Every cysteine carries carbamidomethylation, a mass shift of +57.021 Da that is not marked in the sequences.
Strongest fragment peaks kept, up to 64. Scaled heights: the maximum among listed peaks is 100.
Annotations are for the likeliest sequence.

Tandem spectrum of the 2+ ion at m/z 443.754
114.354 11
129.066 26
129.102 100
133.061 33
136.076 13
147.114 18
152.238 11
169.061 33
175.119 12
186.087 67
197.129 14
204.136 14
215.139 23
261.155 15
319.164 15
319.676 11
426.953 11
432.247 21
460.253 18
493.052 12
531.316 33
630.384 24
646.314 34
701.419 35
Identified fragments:
- y1 +K, 147.114
- y2 +G, 204.136
- y3 +N[Deamidated], 319.164
- y4 +L, 432.247
- y5 +V, 531.316
- y6 +V, 630.384
- y7 +A, 701.419
- b2 +GQ, 186.087
- y1-H2O, 129.102
- b2-NH3, 169.061
Assignment: GQAVVLN[Deamidated]GK
Confidence: 0.99
Molecular formula: C38H67N11O13; Calculated mass: 885.4920 Da; Intensity explained: 59%; Bonds covered: 7 of 8; Organism: Hypsibius exemplaris; Observed mass: 885.493 Da

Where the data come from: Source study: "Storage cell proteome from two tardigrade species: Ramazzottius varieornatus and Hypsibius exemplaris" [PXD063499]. Species in the dataset: Ramazzottius varieornatus and Hypsibius exemplaris. Recorded for this sample: material: storage cells; treatment: starved 48 h. The sample was digested using trypsin. Recorded with HCD fragmentation (instrument: Orbitrap Exploris 480).